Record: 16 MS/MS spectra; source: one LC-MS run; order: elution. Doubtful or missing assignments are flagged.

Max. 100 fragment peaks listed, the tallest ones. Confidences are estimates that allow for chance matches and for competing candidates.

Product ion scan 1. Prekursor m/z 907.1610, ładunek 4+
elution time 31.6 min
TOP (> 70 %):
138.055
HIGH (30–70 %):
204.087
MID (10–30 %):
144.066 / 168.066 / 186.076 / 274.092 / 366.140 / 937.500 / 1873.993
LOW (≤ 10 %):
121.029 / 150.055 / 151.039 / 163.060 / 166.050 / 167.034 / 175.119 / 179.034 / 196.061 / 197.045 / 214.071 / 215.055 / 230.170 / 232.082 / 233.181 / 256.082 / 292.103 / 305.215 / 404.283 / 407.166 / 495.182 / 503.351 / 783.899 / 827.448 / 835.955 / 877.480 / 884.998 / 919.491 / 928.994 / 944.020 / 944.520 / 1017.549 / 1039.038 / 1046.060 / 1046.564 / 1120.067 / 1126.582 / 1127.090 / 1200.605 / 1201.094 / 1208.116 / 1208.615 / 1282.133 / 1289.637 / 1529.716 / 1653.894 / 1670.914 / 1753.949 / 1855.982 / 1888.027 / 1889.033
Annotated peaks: 175.119 is y1, 404.283 is b1, 503.351 is b2, 138.055 is HexNAc fragment, 144.066 is HexNAc fragment, 168.066 is HexNAc-2H2O, 186.076 is HexNAc-H2O, 204.087 is HexNAc, 274.092 is NeuAc-H2O, 292.103 is NeuAc, 366.140 is HexHexNAc, 835.955 is Y0^2, 937.500 is Y1^2, 1039.038 is Y2^2, 1120.067 is Y3^2, 1201.094 is Y4^2, 1282.133 is Y5^2, 1670.914 is Y0, 1873.993 is Y1, 305.215 is cleaved tag
Peptide matches:
#1 [+304.2071]-VVN[+1954.7036]STTGPGEHLR [probable]
Formula: C140[13C]7H242N26[15N]2O76
Mass error: +1.1 ppm

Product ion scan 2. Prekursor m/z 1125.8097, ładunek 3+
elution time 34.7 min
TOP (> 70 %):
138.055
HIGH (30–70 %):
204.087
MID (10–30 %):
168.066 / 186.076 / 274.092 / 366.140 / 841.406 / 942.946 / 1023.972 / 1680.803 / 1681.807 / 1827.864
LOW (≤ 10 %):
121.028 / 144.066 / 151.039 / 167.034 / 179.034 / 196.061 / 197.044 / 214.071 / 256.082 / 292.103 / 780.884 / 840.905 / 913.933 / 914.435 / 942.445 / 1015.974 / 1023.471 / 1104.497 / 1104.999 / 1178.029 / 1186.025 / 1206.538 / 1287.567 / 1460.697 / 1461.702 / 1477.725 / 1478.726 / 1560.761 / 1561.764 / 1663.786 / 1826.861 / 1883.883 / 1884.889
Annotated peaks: none
Peptide matches: no confident match

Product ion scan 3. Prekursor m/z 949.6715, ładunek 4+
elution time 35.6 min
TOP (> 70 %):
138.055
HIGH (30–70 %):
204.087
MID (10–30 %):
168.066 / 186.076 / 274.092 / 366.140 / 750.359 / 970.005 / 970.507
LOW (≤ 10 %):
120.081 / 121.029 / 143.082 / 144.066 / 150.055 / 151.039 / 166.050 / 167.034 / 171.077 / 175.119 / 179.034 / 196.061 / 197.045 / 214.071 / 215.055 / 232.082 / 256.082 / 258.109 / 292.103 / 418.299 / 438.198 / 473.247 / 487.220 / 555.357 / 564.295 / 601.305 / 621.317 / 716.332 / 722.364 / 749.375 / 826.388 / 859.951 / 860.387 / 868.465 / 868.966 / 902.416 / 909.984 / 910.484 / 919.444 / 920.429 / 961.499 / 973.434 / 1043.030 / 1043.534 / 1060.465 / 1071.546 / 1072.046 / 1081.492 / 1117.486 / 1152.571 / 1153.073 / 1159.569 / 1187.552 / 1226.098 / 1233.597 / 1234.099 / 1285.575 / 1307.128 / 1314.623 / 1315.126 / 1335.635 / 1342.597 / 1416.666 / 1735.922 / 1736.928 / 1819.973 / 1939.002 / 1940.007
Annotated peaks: 175.119 is y1, 826.388 is y6, 418.299 is b1, 555.357 is b2, 138.055 is HexNAc fragment, 144.066 is HexNAc fragment, 168.066 is HexNAc-2H2O, 186.076 is HexNAc-H2O, 204.087 is HexNAc, 274.092 is NeuAc-H2O, 292.103 is NeuAc, 366.140 is HexHexNAc, 868.465 is Y0^2, 970.005 is Y1^2, 1043.030 is Y1+Fuc^2, 1071.546 is Y2^2, 1152.571 is Y3^2, 1233.597 is Y4^2, 1314.623 is Y5^2, 1735.922 is Y0, 1939.002 is Y1, 868.966 is Y0^2+i, 970.507 is Y1^2+i, 1043.534 is Y1+Fuc^2+i, 1072.046 is Y2^2+i, 1153.073 is Y3^2+i, 1234.099 is Y4^2+i, 1315.126 is Y5^2+i, 1736.928 is Y0+i, 1940.007 is Y1+i
Peptide matches:
#1 [+304.2071]-IHQN[+2059.7349]ITYQVC[+57.0215]R [probable]
Formula: C148[13C]7H252N26[15N]2O78S
Mass error: +1.6 ppm

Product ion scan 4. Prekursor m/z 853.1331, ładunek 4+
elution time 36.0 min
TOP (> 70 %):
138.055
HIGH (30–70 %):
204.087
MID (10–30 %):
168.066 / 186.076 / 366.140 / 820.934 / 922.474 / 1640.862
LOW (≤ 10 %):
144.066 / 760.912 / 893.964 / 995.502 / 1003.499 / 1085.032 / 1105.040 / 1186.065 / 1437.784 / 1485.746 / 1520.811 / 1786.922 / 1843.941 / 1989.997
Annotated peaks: none
Peptide matches: no confident match

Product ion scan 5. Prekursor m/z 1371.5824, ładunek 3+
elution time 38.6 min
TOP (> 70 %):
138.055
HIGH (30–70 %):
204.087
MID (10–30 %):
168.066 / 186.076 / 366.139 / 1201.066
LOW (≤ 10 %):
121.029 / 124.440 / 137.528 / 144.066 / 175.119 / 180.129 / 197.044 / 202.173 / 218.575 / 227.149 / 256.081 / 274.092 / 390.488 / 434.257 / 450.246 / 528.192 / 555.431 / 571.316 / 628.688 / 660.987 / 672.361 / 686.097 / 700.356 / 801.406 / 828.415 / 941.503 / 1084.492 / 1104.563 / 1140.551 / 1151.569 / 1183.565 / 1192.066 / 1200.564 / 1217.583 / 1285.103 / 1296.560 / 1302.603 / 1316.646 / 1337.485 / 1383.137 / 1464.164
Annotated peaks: 175.119 is y1, 450.246 is y3, 434.257 is b1, 571.316 is b2, 700.356 is b3, 828.415 is b5, 941.503 is b6, 1104.563 is b7, 1316.646 is b9, 672.361 is a3, 138.055 is HexNAc fragment, 144.066 is HexNAc fragment, 168.066 is HexNAc-2H2O, 186.076 is HexNAc-H2O, 204.087 is HexNAc, 366.139 is HexHexNAc, 528.192 is Hex2HexNAc, 1200.564 is Y1^2, 1383.137 is Y3^2, 1464.164 is Y4^2, 1201.066 is Y1^2+i
Peptide matches:
#1 [+304.2071]-EHEGAIYPDNTTDFQR with an N-glycan of about 1915 Da, composition not settled, taking the precursor as the M+1 isotope peak [probable]

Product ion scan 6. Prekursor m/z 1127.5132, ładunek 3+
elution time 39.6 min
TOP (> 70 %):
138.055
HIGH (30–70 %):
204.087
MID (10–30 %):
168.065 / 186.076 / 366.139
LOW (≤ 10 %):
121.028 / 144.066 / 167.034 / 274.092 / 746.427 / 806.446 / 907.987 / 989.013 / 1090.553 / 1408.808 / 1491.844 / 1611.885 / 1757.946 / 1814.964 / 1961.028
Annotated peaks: none
Peptide matches: no reliable match

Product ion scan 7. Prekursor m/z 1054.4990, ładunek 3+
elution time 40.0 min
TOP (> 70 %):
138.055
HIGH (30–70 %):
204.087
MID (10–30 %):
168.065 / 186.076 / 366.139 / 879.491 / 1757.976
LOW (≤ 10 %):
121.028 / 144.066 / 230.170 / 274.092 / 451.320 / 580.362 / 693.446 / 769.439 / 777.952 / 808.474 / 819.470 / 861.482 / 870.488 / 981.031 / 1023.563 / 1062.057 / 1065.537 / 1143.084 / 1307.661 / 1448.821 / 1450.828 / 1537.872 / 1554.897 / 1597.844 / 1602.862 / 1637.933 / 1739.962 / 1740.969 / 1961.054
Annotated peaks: 451.320 is y1, 580.362 is y2, 693.446 is y3, 808.474 is y4, 1023.563 is y6, 138.055 is HexNAc fragment, 144.066 is HexNAc fragment, 168.065 is HexNAc-2H2O, 186.076 is HexNAc-H2O, 204.087 is HexNAc, 366.139 is HexHexNAc, 777.952 is Y0^2, 879.491 is Y1^2, 981.031 is Y2^2, 1062.057 is Y3^2, 1143.084 is Y4^2, 1554.897 is Y0, 1757.976 is Y1, 1961.054 is Y2
Peptide matches:
#1 [+304.2071]-NISQDLEK[+304.2071] carrying about 1607 Da of N-glycan of unsettled composition [probable]

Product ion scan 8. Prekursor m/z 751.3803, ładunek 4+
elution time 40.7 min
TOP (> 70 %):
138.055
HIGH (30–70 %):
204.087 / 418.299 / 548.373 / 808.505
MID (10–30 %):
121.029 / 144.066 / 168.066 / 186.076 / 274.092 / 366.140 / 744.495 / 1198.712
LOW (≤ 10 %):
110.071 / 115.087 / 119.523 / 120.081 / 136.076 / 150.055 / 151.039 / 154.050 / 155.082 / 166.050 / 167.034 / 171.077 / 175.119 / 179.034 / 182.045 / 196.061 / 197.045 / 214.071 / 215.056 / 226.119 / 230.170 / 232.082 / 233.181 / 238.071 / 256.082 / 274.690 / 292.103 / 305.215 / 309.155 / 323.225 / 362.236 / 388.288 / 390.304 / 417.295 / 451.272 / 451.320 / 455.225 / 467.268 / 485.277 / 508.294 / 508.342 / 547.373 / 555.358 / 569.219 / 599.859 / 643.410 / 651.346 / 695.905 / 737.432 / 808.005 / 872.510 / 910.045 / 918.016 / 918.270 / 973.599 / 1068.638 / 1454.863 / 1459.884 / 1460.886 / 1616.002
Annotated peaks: 451.320 is y1, 548.373 is y2, 274.690 is y2^2, 744.495 is y4, 973.599 is y6, 1198.712 is y8, 599.859 is y8^2, 418.299 is b1, 643.410 is b3, 872.510 is b5, 1068.638 is b7, 390.304 is a1, 138.055 is HexNAc fragment, 144.066 is HexNAc fragment, 168.066 is HexNAc-2H2O, 186.076 is HexNAc-H2O, 204.087 is HexNAc, 274.092 is NeuAc-H2O, 292.103 is NeuAc, 366.140 is HexHexNAc, 808.505 is Y0^2, 910.045 is Y1^2, 1616.002 is Y0, 226.119 is internal-PQ, 455.225 is internal-PQTQ, 651.346 is internal-PQTQPV, 305.215 is cleaved tag
Peptide matches:
#1 [+304.2071]-IPQT[+1386.4920]QPVPK[+304.2071] [probable]
Formula: C115[13C]14H214N18[15N]4O57
Mass error: +1.6 ppm

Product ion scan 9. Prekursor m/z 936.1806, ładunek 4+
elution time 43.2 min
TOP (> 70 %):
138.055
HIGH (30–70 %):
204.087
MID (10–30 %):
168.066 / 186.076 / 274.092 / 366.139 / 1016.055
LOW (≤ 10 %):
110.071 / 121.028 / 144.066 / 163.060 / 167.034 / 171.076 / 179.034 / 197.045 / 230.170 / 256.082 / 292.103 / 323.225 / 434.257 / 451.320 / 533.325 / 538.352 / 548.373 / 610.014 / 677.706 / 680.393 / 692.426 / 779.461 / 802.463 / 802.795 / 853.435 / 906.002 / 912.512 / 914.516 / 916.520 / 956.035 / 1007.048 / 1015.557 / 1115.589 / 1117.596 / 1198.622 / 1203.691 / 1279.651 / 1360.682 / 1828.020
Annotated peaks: 451.320 is y1, 538.352 is y2, 912.512 is y5, 434.257 is b1, 533.325 is b2, 680.393 is b3, 779.461 is b4, 916.520 is b5, 1360.682 is b9-17, 138.055 is HexNAc fragment, 144.066 is HexNAc fragment, 168.066 is HexNAc-2H2O, 186.076 is HexNAc-H2O, 204.087 is HexNAc, 274.092 is NeuAc-H2O, 292.103 is NeuAc, 366.139 is HexHexNAc, 610.014 is Y0^3, 677.706 is Y1^3, 853.435 is Y4^3, 914.516 is Y0^2, 1016.055 is Y1^2, 1117.596 is Y2^2, 1198.622 is Y3^2, 1279.651 is Y4^2, 1828.020 is Y0, 110.071 is H immonium
Peptide matches:
#1 [+304.2071]-EVFVHPN[+1913.6770]YSK[+304.2071] [probable]
Formula: C146[13C]14H251N21[15N]4O75
Mass error: -0.4 ppm

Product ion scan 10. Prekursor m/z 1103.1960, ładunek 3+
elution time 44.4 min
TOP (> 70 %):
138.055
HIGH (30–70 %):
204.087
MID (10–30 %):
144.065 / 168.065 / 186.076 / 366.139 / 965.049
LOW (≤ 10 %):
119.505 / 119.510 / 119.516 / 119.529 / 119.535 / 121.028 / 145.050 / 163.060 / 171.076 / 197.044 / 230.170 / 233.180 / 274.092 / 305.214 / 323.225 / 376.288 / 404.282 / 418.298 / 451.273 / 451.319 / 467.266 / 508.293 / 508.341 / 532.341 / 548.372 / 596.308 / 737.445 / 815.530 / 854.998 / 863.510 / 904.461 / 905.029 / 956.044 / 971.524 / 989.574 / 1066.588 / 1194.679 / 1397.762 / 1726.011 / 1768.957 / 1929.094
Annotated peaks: 451.319 is y1, 508.341 is y2, 737.445 is y4, 1194.679 is y8, 404.282 is b1, 532.341 is b2, 989.574 is b6, 467.266 is y6-17^2, 376.288 is a1, 138.055 is HexNAc fragment, 144.065 is HexNAc fragment, 168.065 is HexNAc-2H2O, 186.076 is HexNAc-H2O, 204.087 is HexNAc, 366.139 is HexHexNAc, 863.510 is Y0^2, 965.049 is Y1^2, 1066.588 is Y2^2, 1726.011 is Y0, 1929.094 is Y1, 305.214 is cleaved tag
Peptide matches:
#1 [+304.2071]-VQPFN[+1581.5551]VTQGK[+304.2071] [probable]
Formula: C126[13C]14H229N19[15N]4O66
Mass error: +1.2 ppm

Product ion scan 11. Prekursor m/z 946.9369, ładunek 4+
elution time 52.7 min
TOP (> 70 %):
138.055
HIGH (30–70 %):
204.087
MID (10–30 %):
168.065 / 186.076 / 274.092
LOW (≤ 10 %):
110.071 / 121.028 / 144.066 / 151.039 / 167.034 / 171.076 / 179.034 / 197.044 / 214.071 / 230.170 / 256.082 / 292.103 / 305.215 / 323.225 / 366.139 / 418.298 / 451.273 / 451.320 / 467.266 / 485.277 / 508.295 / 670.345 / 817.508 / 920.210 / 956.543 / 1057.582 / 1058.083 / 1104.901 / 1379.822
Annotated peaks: 451.320 is y1, 418.298 is b1, 817.508 is b5, 138.055 is HexNAc fragment, 144.066 is HexNAc fragment, 168.065 is HexNAc-2H2O, 186.076 is HexNAc-H2O, 204.087 is HexNAc, 274.092 is NeuAc-H2O, 292.103 is NeuAc, 366.139 is HexHexNAc, 956.543 is Y0^2, 1058.083 is Y1^2, 305.215 is cleaved tag
Peptide matches:
#1 [+304.2071]-LTQGIC[+57.0215]LEQN[+1872.6505]K[+304.2071] [probable]
Formula: C141[13C]14H260N22[15N]4O78S
Mass error: -1.7 ppm

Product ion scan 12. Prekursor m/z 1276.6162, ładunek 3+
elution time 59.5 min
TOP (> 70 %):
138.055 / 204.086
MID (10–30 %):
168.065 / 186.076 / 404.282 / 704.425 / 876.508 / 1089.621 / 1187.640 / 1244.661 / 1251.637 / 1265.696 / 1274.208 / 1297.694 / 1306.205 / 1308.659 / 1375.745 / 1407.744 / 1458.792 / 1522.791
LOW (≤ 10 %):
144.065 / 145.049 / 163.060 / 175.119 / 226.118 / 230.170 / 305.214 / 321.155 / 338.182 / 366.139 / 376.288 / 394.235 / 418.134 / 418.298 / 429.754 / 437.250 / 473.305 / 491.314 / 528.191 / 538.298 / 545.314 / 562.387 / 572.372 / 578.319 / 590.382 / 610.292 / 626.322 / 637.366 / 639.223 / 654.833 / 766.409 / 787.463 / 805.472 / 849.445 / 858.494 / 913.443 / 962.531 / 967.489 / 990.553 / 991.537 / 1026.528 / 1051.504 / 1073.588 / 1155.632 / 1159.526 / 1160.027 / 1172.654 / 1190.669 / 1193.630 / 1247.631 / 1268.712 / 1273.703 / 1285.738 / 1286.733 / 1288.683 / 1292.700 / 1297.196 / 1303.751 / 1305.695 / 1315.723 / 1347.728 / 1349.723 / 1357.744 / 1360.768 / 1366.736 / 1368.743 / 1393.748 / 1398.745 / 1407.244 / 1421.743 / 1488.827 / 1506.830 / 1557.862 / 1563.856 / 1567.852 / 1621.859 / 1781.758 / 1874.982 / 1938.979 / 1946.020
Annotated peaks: 175.119 is y1, 338.182 is y2, 437.250 is y3, 538.298 is y4, 637.366 is y5, 766.409 is y6, 913.443 is y7, 1026.528 is y8, 1251.637 is y10, 626.322 is y10^2, 1308.659 is y11, 654.833 is y11^2, 1421.743 is y12, 1522.791 is y13, 1621.859 is y14, 404.282 is b1, 491.314 is b2, 590.382 is b3, 704.425 is b4, 805.472 is b5, 876.508 is b6, 990.553 is b7, 1089.621 is b8, 1190.669 is b9, 1303.751 is b10, 1360.768 is b11, 321.155 is y2-17, 849.445 is y7-64, 962.531 is y8-64, 1187.640 is y10-64, 1244.661 is y11-64, 1357.744 is y12-64, 1458.792 is y13-64, 1557.862 is y14-64, 473.305 is b2-18, 572.372 is b3-18, 787.463 is b5-18, 858.494 is b6-18, 1172.654 is b9-18, 1285.738 is b10-18, 1286.733 is b10-17, 376.288 is a1, 562.387 is a3, 138.055 is HexNAc fragment, 144.065 is HexNAc fragment, 168.065 is HexNAc-2H2O, 186.076 is HexNAc-H2O, 204.086 is HexNAc, 366.139 is HexHexNAc, 528.191 is Hex2HexNAc, 1306.205 is Y0^2, 1407.744 is Y1^2, 226.118 is internal-PQ, 305.214 is cleaved tag
Peptide matches:
#1 [+304.2071]-VSVNTAN[+1216.4229]VTLGPQLM[+15.9949]EVTVYR [probable]
Formula: C154[13C]7H268N30[15N]2O71S
Mass error: +0.7 ppm

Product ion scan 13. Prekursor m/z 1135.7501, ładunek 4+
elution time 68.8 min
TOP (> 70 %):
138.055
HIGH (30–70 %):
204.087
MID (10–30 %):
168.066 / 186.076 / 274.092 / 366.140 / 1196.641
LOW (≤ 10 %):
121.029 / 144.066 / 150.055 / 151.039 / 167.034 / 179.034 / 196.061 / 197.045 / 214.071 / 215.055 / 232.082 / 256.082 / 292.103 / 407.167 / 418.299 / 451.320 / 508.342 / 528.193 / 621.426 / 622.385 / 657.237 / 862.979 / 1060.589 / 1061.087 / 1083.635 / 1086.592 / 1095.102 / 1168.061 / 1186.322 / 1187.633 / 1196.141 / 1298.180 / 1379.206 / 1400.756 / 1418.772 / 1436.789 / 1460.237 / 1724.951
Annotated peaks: 451.320 is y1, 508.342 is y2, 621.426 is y3, 1083.635 is y7, 1400.756 is y10, 138.055 is HexNAc fragment, 144.066 is HexNAc fragment, 168.066 is HexNAc-2H2O, 186.076 is HexNAc-H2O, 204.087 is HexNAc, 366.140 is HexHexNAc, 528.193 is Hex2HexNAc, 1095.102 is Y0^2, 1196.641 is Y1^2, 1298.180 is Y2^2, 1379.206 is Y3^2, 1460.237 is Y4^2
Peptide matches:
#1 [+304.2071]-EAGNITTDGYEILGK[+304.2071], glycosylated (about 2351 Da of glycan, composition uncertain) [probable]

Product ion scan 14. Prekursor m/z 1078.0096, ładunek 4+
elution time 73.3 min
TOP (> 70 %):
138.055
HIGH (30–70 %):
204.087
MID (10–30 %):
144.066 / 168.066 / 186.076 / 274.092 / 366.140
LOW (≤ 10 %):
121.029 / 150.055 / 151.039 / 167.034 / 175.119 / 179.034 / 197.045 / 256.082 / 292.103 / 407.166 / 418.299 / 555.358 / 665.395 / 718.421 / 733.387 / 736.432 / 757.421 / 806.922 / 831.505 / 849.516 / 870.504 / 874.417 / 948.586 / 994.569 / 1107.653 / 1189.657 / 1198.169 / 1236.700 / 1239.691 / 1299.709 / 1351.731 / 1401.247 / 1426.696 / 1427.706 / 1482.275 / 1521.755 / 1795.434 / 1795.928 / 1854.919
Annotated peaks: 175.119 is y1, 757.421 is y7, 870.504 is y8, 665.395 is b4, 736.432 is b5, 849.516 is b6, 948.586 is b7, 994.569 is y10-18, 718.421 is b5-18, 831.505 is b6-18, 138.055 is HexNAc fragment, 144.066 is HexNAc fragment, 168.066 is HexNAc-2H2O, 186.076 is HexNAc-H2O, 204.087 is HexNAc, 274.092 is NeuAc-H2O, 292.103 is NeuAc, 366.140 is HexHexNAc, 1198.169 is Y0^2, 1299.709 is Y1^2, 1401.247 is Y2^2, 1482.275 is Y3^2
Peptide matches:
#1 [+304.2071]-GFGVAIVGN[+1913.6770]YTAALPTEAALR [probable]
Formula: C176[13C]7H295N31[15N]2O84
Mass error: +2.1 ppm

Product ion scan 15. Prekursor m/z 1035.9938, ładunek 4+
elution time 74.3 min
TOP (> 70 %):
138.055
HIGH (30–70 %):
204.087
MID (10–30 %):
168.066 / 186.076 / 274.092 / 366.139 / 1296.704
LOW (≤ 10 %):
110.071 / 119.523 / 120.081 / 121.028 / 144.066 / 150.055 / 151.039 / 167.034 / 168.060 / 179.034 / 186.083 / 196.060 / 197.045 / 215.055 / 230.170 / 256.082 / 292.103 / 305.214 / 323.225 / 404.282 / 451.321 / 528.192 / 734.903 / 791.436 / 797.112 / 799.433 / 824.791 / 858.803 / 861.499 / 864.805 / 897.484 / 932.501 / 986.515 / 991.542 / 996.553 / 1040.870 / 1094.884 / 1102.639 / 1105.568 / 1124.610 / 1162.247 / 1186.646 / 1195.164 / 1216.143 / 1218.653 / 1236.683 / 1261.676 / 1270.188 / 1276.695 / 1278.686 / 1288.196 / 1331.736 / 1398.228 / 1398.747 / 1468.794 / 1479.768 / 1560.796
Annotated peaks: 451.321 is y1, 861.499 is b5, 1105.568 is b7, 1218.653 is b8, 1331.736 is b9, 1468.794 is b10, 734.903 is b10^2, 138.055 is HexNAc fragment, 144.066 is HexNAc fragment, 168.066 is HexNAc-2H2O, 186.076 is HexNAc-H2O, 204.087 is HexNAc, 274.092 is NeuAc-H2O, 292.103 is NeuAc, 366.139 is HexHexNAc, 528.192 is Hex2HexNAc, 797.112 is Y0^3, 864.805 is Y1^3, 932.501 is Y2^3, 986.515 is Y3^3, 1195.164 is Y0^2, 1296.704 is Y1^2, 110.071 is H immonium, 305.214 is cleaved tag
Peptide matches:
#1 [+304.2071]-DLQSLEDILHQVEN[+1751.6242]K[+304.2071] [probable]
Formula: C159[13C]14H284N28[15N]4O82
Mass error: +1.8 ppm

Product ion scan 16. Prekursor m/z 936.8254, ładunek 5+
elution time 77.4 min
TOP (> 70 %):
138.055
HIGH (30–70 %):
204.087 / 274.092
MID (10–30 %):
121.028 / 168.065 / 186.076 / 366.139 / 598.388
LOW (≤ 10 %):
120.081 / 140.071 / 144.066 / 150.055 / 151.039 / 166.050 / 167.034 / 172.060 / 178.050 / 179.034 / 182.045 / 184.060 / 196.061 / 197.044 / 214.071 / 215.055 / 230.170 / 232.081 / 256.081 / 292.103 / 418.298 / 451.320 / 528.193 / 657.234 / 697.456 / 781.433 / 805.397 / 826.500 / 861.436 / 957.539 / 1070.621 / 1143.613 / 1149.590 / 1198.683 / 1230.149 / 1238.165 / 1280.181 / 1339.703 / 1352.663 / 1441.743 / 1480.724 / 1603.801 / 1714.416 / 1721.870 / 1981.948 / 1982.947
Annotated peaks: 451.320 is y1, 598.388 is y2, 697.456 is y3, 826.500 is y4, 957.539 is y5, 1070.621 is y6, 1198.683 is y7, 418.298 is b1, 1149.590 is b8, 138.055 is HexNAc fragment, 144.066 is HexNAc fragment, 168.065 is HexNAc-2H2O, 186.076 is HexNAc-H2O, 204.087 is HexNAc, 274.092 is NeuAc-H2O, 292.103 is NeuAc, 366.139 is HexHexNAc, 528.193 is Hex2HexNAc, 657.234 is HexHexNAcNeuAc, 1238.165 is Y0^2, 1339.703 is Y1^2, 120.081 is F immonium
Peptide matches:
#1 [+304.2071]-LGAC[+57.0215]N[+2204.7724]DTLQQLMEVFK[+304.2071] [probable]
Formula: C180[13C]14H317N29[15N]4O93S2
Mass error: +0.5 ppm

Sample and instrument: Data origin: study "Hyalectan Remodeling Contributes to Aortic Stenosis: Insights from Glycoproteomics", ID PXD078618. Derived from Homo sapiens. Glycoproteomic profiling of human aortic valve leaflets to study extracellular matrix and proteoglycan (hyalectan) remodeling in calcific aortic valve disease. Control valves from transplant donors were compared with noncalcified and calcified regions of diseased valves, multiplexed by TMTpro labelling with a pooled reference channel. Recorded for this sample: material: aortic valve leaflet; extract: guanidine HCl extract, glycopeptide enriched (HILIC-Z); multiplexed groups: control valve, noncalcified and calcified regions of diseased valve, pooled reference. The proteins had been digested by trypsin. MS2 spectra: HCD, acquired on Orbitrap Ascend.